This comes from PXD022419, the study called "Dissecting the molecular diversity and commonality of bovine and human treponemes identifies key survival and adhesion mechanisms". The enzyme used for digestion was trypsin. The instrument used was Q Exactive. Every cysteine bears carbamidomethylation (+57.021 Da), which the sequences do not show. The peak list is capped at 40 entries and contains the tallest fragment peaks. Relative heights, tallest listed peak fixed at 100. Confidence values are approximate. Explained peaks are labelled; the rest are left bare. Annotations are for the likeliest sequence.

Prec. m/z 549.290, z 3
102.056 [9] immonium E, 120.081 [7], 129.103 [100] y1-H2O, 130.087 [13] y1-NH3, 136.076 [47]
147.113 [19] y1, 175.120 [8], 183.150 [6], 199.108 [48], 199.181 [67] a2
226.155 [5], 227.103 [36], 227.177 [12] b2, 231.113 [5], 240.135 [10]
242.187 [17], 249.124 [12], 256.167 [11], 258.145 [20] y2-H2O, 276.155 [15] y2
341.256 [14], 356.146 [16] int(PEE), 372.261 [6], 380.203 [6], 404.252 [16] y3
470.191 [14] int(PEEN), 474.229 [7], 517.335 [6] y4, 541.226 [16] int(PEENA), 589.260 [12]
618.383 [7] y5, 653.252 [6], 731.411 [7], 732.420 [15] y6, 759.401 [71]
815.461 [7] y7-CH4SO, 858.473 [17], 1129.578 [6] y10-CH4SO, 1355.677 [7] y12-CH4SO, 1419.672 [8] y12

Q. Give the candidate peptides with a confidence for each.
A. ILPEENAM[Oxidation]NTLKEK (99%)

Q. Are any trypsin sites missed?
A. Yes, 1; the enzyme did not cut after K12.

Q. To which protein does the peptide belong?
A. Lipoprotein (FUT82_01820, A0AAF1DBI8, Treponema phagedenis), residues 76 to 89 (other genes whose proteins hold it: 1).